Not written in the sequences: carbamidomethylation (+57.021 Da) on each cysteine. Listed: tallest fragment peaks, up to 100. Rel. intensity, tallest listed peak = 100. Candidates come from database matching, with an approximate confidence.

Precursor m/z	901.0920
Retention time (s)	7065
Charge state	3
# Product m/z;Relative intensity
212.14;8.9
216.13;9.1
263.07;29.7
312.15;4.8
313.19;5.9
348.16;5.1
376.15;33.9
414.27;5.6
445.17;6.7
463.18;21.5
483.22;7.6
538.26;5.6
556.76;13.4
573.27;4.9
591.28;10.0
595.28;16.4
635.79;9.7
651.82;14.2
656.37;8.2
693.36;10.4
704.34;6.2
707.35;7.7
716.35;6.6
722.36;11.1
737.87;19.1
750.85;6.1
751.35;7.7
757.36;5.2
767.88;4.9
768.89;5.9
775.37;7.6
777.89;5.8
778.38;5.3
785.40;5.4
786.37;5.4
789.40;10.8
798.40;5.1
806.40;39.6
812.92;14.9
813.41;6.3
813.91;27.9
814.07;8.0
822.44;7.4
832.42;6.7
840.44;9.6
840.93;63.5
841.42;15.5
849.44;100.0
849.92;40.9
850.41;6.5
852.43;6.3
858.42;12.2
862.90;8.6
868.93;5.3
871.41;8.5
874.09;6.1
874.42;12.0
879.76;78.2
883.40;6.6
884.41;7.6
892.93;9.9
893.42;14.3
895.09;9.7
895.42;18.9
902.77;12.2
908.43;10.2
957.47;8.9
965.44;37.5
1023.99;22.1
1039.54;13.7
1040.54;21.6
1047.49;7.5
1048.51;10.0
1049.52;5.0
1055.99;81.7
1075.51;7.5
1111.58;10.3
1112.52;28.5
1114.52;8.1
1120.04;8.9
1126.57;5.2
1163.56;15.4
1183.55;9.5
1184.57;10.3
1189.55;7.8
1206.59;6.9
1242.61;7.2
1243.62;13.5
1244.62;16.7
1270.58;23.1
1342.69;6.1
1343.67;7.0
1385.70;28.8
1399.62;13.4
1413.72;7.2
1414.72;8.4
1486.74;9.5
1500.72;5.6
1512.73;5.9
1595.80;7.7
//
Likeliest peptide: M[Oxidation]DLSKPSTQANLESAFGGESM[Oxidation]ANRK
Estimated confidence: 99%
Could also be: none in contention
Formula: C110H181N33O42S2
Calculated mass: 2700.2483 Da
Bond coverage: 14 of 24
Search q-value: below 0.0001
Measured neutral mass: 2700.254 Da
Matched peaks: 722.36 y6, 908.43 y8 +GE, 965.44 y9 +G, 483.22 y9++, 1112.52 y10 +F, 556.76 y10++, 1183.55 y11 +A, 1270.58 y12 +S, 635.79 y12++, 1399.62 y13 +E, 1055.99 y20++, 1120.04 y21++ +K, 1163.56 y22++ +S, 263.07 b2 +M[Oxidation]D, 376.15 b3 +L, 463.18 b4 +S, 591.28 b5 +K, 775.37 b7 +PS, 1075.51 b10 +TQA, 538.26 b10++, 1189.55 b11 +N, 595.28 b11++, 651.82 b12++ +L, 716.35 b13++ +E, 704.34 y6-H2O, 1206.59 y12-CH4SO, 1023.99 y20-CH4SO++, 1047.49 y20-NH3++, 312.15 b3-CH4SO, 445.17 b4-H2O, 573.27 b5-H2O, 757.36 b7-H2O, 750.85 b14-H2O++, 751.35 b14-NH3++, 786.37 b15-H2O++, 348.16 a3, 879.76 precursor-CH4SO+++, 895.09 precursor-H2O+++, 895.42 precursor-NH3+++, 313.19 internal SKP

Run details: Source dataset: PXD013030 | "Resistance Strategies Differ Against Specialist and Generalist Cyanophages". Sample conditions: organism: Synechococcus; treatment: cyanophage infection. Protein cleavage by trypsin. Fragmentation: HCD; instrument: Q Exactive.